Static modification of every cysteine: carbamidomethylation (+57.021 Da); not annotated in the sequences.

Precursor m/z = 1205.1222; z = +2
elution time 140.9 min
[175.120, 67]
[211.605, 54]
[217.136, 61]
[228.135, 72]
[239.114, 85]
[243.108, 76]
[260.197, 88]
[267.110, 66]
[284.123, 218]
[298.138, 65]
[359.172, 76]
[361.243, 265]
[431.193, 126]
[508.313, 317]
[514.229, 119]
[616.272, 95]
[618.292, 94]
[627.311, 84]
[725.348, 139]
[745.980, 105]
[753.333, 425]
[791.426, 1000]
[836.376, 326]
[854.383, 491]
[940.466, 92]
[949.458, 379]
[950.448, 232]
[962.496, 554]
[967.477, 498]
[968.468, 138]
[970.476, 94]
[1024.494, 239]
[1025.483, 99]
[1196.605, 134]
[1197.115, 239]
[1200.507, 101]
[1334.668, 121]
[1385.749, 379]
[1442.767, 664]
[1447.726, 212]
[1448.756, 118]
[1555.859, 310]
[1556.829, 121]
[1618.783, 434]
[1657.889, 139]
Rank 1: LMNQEHTIGPVNIGNPGEFTIK, probability 0.90
Calculated mass: 2408.2158 Da
Error: +5.8 ppm
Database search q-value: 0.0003
Order taken from the database: L1-N3, Q4-E5, P10-N12, G14-N15, P16-E18, I21-K22
Fragment ions: 260.197 y2 | 361.243 y3 | 508.313 y4 | 791.426 y7 | 962.496 y9 | 1385.749 y13 | 1442.767 y14 | 1555.859 y15 | 359.172 b3 | 616.272 b5 | 753.333 b6 | 854.383 b7 | 967.477 b8 | 1024.494 b9 | 1334.668 b12 | 1447.726 b13 | 1618.783 b15 | 836.376 b7-H2O | 949.458 b8-H2O | 950.448 b8-NH3 | 217.136 a2 | 1196.605 precursor-NH3²⁺ | 228.135 int. NI | 239.114 int. HT | 243.108 int. NQ | 267.110 int. EH | 284.123 int. PGE | 431.193 int. PGEF | 1197.115 precursor-NH3²⁺ isotope

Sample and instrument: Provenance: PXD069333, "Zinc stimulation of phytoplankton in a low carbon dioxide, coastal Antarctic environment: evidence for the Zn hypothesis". Digestion was done with trypsin. Acquisition instrument: Orbitrap Fusion.